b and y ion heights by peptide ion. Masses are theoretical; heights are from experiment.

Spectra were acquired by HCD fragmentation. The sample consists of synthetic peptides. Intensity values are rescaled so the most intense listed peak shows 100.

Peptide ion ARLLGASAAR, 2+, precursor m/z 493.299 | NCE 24
[175.119, 63.0] (y1);
[228.146, 42.0] (b2);
[246.156, 3.0] (y2);
[341.230, 6.0] (b3);
[404.225, 5.0] (y4);
[406.243, 5.0] (b9(2+));
[454.314, 5.0] (b4);
[475.262, 5.0] (y5);
[532.284, 69.0] (y6);
[582.372, 6.0] (b6);
[645.368, 39.0] (y7);
[669.404, 13.0] (b7);
[740.441, 36.0] (b8);
[758.452, 100.0] (y8);
[811.478, 72.0] (b9)

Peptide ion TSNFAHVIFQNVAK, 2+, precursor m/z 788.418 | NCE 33
[147.113, 75.9] (y1);
[189.087, 10.3] (b2);
[218.150, 93.1] (y2);
[303.130, 43.1] (b3);
[317.218, 29.3] (y3);
[431.261, 25.9] (y4);
[450.198, 27.6] (b4);
[509.261, 12.1] (b9(2+));
[521.235, 19.0] (b5);
[528.303, 43.1] (y9(2+));
[559.320, 39.6] (y5);
[563.822, 8.6] (y10(2+));
[573.291, 20.7] (b10(2+));
[630.312, 63.8] (b11(2+));
[637.356, 12.1] (y11(2+));
[658.294, 100.0] (b6);
[694.378, 22.4] (y12(2+));
[706.388, 68.9] (y6);
[757.363, 86.2] (b7);
[819.472, 86.2] (y7);
[870.447, 74.1] (b8);
[918.541, 74.1] (y8);
[1017.515, 36.2] (b9);
[1055.600, 87.9] (y9);
[1126.637, 39.6] (y10);
[1145.574, 43.1] (b10);
[1259.617, 46.6] (b11);
[1273.705, 6.9] (y11);
[1358.685, 15.5] (b12);
[1387.748, 5.2] (y12);
[1429.722, 6.9] (b13)

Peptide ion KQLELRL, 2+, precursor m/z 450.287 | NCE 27
[132.102, 8.0] (y1);
[257.161, 4.0] (b2);
[288.203, 5.0] (y2);
[370.245, 2.0] (b3);
[384.740, 6.0] (b6(2+));
[401.287, 21.0] (y3);
[499.287, 3.0] (b4);
[530.330, 24.0] (y4);
[643.414, 83.0] (y5);
[771.472, 100.0] (y6)

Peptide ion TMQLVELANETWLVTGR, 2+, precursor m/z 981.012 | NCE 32
[175.119, 15.0] (y1);
[232.140, 21.0] (y2);
[233.095, 27.0] (b2);
[333.188, 58.0] (y3);
[361.154, 100.0] (b3);
[432.257, 34.0] (y4);
[474.238, 49.0] (b4);
[545.341, 28.0] (y5);
[573.307, 14.0] (b5);
[702.349, 9.0] (b6);
[731.420, 23.0] (y6);
[815.433, 5.0] (b7);
[832.468, 30.0] (y7);
[886.470, 5.0] (b8);
[961.510, 20.0] (y8);
[1000.513, 2.0] (b9);
[1075.553, 68.0] (y9);
[1129.556, 8.0] (b10);
[1146.590, 91.0] (y10);
[1259.674, 60.0] (y11);
[1388.717, 100.0] (y12);
[1487.785, 50.0] (y13);
[1600.869, 21.0] (y14)

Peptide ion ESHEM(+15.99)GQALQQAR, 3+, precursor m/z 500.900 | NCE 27
[175.119, 5.0] (y1);
[246.156, 7.0] (y2);
[251.640, 5.0] (y4(2+));
[308.182, 10.0] (y5(2+));
[343.701, 2.0] (y6(2+));
[374.215, 34.0] (y3);
[408.153, 15.0] (b7(2+));
[443.672, 16.0] (b8(2+));
[483.183, 2.0] (b4);
[502.273, 100.0] (y4);
[615.357, 36.0] (y5);
[630.219, 4.0] (b5);
[642.809, 1.0] (y11(2+));
[686.394, 32.0] (y6);
[687.240, 6.0] (b6);
[815.299, 14.0] (b7);
[886.336, 38.0] (b8);
[999.420, 5.0] (b9)

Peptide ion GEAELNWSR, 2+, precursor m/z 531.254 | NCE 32
[175.119, 10.0] (y1);
[187.071, 80.0] (b2);
[258.108, 26.0] (b3);
[262.151, 21.0] (y2);
[338.182, 2.0] (y5(2+));
[387.151, 8.0] (b4);
[448.230, 28.0] (y3);
[562.273, 73.0] (y4);
[675.357, 98.0] (y5);
[804.400, 64.0] (y6);
[875.437, 100.0] (y7)

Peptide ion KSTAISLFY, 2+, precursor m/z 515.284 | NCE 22
[182.081, 86.0] (y1);
[329.150, 72.0] (y2);
[351.213, 4.0] (b7(2+));
[388.219, 3.0] (b4);
[424.747, 9.0] (b8(2+));
[442.234, 3.0] (y3);
[501.303, 37.0] (b5);
[529.266, 15.0] (y4);
[588.335, 8.0] (b6);
[642.350, 2.0] (y5);
[701.419, 96.0] (b7);
[848.488, 100.0] (b8)

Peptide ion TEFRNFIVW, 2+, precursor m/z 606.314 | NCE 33
[205.097, 100.0] (y1);
[231.098, 8.0] (b2);
[304.166, 44.0] (y2);
[324.659, 1.0] (b5(2+));
[398.193, 11.0] (b6(2+));
[454.735, 2.0] (b7(2+));
[534.267, 5.0] (b4);
[648.310, 10.0] (b5);
[795.378, 53.0] (b6);
[834.462, 1.0] (y6);
[908.462, 78.0] (b7);
[981.531, 12.0] (y7);
[1007.531, 53.0] (b8)

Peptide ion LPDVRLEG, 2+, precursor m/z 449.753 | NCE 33
[211.144, 6.0] (b2);
[291.174, 2.0] (b5(2+));
[393.211, 100.0] (y7(2+));
[474.267, 8.0] (y4);
[573.336, 84.0] (y5);
[581.341, 3.0] (b5);
[688.362, 93.0] (y6);
[785.415, 50.0] (y7)

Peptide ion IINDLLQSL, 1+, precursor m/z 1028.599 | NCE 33
[132.102, 3.0] (y1);
[227.175, 28.0] (b2);
[341.218, 9.0] (b3);
[347.193, 3.0] (y3);
[456.245, 100.0] (b4);
[569.329, 28.0] (b5);
[682.413, 5.0] (b6)